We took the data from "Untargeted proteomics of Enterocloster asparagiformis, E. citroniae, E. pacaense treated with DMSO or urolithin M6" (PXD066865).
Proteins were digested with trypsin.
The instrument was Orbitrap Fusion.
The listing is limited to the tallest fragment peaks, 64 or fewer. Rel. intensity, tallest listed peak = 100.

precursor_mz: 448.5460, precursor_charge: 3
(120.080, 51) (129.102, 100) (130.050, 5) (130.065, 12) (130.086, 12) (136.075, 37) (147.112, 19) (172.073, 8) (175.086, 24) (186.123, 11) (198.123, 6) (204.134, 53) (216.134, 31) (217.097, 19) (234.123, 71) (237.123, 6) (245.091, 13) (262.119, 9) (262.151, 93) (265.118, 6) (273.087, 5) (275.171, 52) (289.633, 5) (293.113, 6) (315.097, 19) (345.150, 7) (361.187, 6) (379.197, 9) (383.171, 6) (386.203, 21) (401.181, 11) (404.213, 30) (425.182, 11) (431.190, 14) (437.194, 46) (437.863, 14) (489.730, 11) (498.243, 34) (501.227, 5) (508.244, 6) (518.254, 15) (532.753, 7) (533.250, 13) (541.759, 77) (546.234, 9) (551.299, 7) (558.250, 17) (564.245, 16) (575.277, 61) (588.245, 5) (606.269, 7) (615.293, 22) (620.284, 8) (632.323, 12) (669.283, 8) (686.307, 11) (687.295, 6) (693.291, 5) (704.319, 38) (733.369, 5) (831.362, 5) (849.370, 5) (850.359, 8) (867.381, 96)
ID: NFSKYEGNEAGK
Match probability: 99%
PTMs: none
Formula: C58H86N16O21
Monoisotopic mass: 1342.6153 Da
Precursor mass error: +0.6 ppm
Matched intensity: 72%
Protein match: Phosphoenolpyruvate carboxykinase (ATP) (pckA, C0D045)
Protein positions: 514-525
Precursor neutral mass: 1342.616 Da
Order not shown by the fragments: none
Fragment matches:
ion	m/z
Imm-F	120.080
y1-H2O	129.102
y1-NH3	130.086
Imm-Y	136.075
y1	147.112
int GN	172.073
y2-H2O	186.123
int SK-H2O	198.123
y2	204.134
int SK	216.134
a2	234.123
b2-NH3	245.091
b2	262.119
int YE-CO	265.118
y3	275.171
int YE	293.113
int SKY-H2O	361.187
int SKY	379.197
y4-H2O	386.203
y4	404.213
y9-NH3++	489.730
y9++	498.243
y5-NH3	501.227
y5	518.254
y10-H2O++	532.753
y10-NH3++	533.250
y10++	541.759
y6-NH3	558.250
y6	575.277
y11++	615.293
y7-H2O	686.307
y7-NH3	687.295
y7	704.319
y8-H2O	849.370
y8-NH3	850.359
y8	867.381